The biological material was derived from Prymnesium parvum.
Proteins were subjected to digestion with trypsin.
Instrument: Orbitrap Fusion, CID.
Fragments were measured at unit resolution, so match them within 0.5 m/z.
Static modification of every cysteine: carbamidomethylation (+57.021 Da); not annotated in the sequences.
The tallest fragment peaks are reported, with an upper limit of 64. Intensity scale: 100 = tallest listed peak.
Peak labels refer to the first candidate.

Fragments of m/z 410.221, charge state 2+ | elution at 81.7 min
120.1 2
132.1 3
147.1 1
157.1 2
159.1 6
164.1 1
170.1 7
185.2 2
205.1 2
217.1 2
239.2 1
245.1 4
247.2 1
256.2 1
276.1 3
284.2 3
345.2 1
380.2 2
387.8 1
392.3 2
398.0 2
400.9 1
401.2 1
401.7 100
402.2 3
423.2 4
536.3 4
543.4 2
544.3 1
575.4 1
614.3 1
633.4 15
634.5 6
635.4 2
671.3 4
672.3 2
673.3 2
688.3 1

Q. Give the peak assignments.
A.
ion	m/z
y2	276.1
precursor-H2O++	401.7

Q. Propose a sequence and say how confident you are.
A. LACAKEK - highly likely, 85%

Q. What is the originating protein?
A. Kinesin motor domain-containing protein (AB1Y20_003131, A0AB34JB00), residues 4471 to 4477.

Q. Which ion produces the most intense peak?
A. At m/z 401.7 the ion is precursor-H2O++, which denotes the whole peptide after loss of water.

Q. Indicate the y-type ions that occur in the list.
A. y2.

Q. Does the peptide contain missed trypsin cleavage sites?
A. missed=1; after K5.